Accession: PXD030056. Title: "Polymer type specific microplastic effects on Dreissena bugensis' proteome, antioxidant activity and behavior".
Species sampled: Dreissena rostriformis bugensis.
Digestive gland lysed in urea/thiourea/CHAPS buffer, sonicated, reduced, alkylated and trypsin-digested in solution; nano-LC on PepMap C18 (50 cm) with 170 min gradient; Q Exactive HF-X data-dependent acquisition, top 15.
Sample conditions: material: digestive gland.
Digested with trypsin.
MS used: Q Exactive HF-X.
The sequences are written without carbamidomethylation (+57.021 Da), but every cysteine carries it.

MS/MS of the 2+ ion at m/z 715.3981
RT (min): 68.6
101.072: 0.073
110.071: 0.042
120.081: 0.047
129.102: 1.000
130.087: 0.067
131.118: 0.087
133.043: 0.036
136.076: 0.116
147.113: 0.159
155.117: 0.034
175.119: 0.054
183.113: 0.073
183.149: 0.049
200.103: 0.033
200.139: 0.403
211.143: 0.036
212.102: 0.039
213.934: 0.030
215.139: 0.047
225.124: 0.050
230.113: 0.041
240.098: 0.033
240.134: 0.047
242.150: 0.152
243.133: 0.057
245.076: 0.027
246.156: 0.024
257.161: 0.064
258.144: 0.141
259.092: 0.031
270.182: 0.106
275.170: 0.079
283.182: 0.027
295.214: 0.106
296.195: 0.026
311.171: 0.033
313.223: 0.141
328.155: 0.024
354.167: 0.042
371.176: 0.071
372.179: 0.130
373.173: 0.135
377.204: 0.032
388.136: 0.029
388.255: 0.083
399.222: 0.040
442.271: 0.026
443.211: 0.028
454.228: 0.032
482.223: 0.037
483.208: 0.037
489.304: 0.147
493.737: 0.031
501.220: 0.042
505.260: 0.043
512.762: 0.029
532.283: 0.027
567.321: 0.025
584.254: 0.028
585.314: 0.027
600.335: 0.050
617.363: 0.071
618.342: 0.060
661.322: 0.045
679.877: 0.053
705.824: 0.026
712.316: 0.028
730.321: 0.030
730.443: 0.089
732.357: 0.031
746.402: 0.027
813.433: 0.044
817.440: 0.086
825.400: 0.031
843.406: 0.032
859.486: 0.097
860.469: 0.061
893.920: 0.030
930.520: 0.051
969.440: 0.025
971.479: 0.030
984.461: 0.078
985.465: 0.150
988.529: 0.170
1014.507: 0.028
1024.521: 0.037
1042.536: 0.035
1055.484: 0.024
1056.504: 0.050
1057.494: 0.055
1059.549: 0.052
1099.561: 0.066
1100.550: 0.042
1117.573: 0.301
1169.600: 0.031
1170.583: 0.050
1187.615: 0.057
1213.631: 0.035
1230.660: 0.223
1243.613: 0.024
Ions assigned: 147.113 [y1 +K], 275.170 [y2 +Q], 388.255 [y3 +L], 489.304 [y4 +T], 617.363 [y5 +Q], 730.443 [y6 +L], 859.486 [y7 +E], 988.529 [y8 +E], 1117.573 [y9 +E], 1230.660 [y10 +I], 679.877 [y11 2+ +K], 200.139 [b2 +AK], 313.223 [b3 +I], 442.271 [b4 +E], 813.433 [b7 +EEL], 1042.536 [b9 +QT], 129.102 [y1-H2O], 130.087 [y1-NH3], 257.161 [y2-H2O], 258.144 [y2-NH3], 600.335 [y5-NH3], 1099.561 [y9-H2O], 1100.550 [y9-NH3], 1213.631 [y10-NH3], 183.113 [b2-NH3], 295.214 [b3-H2O], 296.195 [b3-NH3], 1024.521 [b9-H2O], 512.762 [b9-H2O 2+], 354.167 [int IEE-H2O], 372.179 [int IEE], 388.136 [int EEE], 501.220 [int IEEE], 101.072 [imm Q]
Peptide candidates: {"AKIEEELQTLQK": "99%"}
Monoisotopic mass: 1428.7824 Da; Mass error: -0.5 ppm; Explained intensity: 57%; Backbone bonds with an ion: 11 of 11; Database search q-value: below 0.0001; Protein match: Tropomyosin (DPMN_114642, A0A9D4QRY0); Measured neutral mass: 1428.782 Da